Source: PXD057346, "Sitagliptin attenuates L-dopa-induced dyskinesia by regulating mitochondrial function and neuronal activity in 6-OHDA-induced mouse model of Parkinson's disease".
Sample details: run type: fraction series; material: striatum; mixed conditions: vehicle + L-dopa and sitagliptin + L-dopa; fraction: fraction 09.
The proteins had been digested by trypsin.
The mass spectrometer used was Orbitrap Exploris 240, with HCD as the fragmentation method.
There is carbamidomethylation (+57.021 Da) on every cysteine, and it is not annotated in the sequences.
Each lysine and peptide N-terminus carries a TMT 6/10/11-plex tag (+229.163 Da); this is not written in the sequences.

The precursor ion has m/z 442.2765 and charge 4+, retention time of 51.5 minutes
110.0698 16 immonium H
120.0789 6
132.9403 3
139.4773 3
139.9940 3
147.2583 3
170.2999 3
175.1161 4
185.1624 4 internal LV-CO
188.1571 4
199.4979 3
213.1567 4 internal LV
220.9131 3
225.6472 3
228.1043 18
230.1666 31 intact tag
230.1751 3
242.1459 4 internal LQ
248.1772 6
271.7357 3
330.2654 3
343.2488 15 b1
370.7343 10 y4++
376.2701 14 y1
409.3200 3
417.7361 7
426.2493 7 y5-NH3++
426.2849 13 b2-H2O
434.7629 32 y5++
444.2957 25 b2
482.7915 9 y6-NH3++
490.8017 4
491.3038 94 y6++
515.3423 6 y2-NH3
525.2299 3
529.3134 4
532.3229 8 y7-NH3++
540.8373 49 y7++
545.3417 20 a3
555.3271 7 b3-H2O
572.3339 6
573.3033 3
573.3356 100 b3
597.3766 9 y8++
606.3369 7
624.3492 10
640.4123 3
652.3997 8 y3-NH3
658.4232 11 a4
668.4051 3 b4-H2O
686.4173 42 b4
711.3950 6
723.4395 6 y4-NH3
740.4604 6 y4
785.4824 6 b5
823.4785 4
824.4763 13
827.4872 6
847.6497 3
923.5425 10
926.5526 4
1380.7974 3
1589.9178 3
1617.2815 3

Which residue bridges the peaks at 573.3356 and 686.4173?
Gap 113.0817: leucine or isoleucine (L/I), residue mass 113.0841.

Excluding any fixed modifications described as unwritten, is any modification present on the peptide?
Modifications to report: none.

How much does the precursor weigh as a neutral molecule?
1765.077 Da, found by subtracting 1.00728 from the m/z and multiplying the difference by 4.

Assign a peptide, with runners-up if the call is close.
1. LTELVLQAHRK (confidence 99%)

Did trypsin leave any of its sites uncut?
The enzyme failed to cut after R10, giving a count of 1.

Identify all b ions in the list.
b1, b2, b3, b4 and b5.

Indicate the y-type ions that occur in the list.
y1, y4, y5, y6, y7 and y8.